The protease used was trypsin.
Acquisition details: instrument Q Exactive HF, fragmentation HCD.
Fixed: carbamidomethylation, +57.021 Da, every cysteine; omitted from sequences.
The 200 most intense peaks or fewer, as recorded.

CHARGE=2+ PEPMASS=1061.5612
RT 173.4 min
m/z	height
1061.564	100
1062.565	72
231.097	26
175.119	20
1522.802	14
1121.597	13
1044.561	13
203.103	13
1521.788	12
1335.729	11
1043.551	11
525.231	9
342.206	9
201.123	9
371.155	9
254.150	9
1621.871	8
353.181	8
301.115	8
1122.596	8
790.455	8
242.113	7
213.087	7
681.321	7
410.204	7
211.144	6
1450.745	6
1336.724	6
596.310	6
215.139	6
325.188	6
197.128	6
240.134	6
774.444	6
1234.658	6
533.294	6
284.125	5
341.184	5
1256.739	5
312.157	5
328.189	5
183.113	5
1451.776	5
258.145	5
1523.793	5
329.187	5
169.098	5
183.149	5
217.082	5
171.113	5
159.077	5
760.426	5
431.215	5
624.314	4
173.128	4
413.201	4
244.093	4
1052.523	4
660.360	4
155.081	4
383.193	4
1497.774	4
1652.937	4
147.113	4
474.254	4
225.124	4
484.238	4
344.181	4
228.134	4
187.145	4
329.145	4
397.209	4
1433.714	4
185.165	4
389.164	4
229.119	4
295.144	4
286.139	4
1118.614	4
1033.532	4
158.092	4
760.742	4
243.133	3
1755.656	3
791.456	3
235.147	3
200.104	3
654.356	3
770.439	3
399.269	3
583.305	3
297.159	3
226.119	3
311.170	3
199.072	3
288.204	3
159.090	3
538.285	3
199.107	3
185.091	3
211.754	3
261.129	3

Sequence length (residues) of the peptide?
20 residues long.

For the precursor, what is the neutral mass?
Neutral mass = 2 × (m/z − 1.00728) = 2121.108 Da.

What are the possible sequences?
{"TEISAVADTLTTEGAQVFLR": "high"}

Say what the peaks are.
b2	231.097
y1	175.119
y14 M+1	1522.802
y10	1121.597
a2	203.103
y14	1521.788
y12	1335.729
y10 M+1	1122.596
y7	790.455
b2-H2O	213.087
y13	1450.745
y12 M+1	1336.724
int SAV-H2O	240.134
y11	1234.658
int SAV	258.145
y14 M+2	1523.793
b4	431.215
b4-H2O	413.201
b5-H2O	484.238
b3	344.181
y13-NH3	1433.714
int TTEG	389.164
int VAD	286.139
y1-NH3	158.092
y7 M+1	791.456
b7-H2O	654.356
b6-H2O	583.305
y2	288.204

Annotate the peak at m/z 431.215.
m/z 431.215 = b4; the first 4 residues (TEIS), charge 1+.